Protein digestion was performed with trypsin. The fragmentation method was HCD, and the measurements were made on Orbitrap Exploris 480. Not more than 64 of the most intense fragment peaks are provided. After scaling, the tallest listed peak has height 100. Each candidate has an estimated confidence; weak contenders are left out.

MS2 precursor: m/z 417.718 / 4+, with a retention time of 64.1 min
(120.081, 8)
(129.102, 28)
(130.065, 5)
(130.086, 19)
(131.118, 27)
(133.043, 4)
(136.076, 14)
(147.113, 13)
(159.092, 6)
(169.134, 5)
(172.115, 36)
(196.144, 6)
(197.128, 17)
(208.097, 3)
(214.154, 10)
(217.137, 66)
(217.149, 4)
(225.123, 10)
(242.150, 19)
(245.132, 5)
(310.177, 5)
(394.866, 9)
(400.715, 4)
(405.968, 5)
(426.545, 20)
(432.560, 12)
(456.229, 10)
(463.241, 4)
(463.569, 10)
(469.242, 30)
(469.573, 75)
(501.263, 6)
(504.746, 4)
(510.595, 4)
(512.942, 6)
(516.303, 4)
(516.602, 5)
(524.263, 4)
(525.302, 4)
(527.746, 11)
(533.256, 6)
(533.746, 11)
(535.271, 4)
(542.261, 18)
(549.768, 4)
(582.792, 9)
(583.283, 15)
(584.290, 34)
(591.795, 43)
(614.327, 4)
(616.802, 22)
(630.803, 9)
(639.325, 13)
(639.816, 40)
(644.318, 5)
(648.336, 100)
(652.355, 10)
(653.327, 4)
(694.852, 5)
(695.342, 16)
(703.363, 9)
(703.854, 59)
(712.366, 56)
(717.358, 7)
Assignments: 147.113 is y_1 +K, 310.177 is y_2 +Y, 652.355 is y_4 +RW, 542.261 is y_7++ +C[+57.0215]RD, 591.795 is y_8++ +V, 394.866 is y_8+++, 648.336 is y_9++ +L, 432.560 is y_9+++, 712.366 is y_10++ +Q, 512.942 is y_11+++ +L, 245.132 is b_2 +ML, 129.102 is y_1-H2O, 130.086 is y_1-NH3, 533.256 is y_7-H2O++, 533.746 is y_7-NH3++, 582.792 is y_8-H2O++, 583.283 is y_8-NH3++, 703.363 is y_10-H2O++, 703.854 is y_10-NH3++, 217.137 is a_2, 214.154 is int. LQ-CO, 242.150 is int. LQ, 133.043 is imm(C(cam)), 136.076 is imm(Y), 159.092 is imm(W)
Peptide: MLQLVC[+57.0215]RDRWYK 0.99
Monoisotopic mass: 1666.8436 Da
Share of listed intensity explained: 53%
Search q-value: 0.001
Precursor neutral mass: 1666.843 Da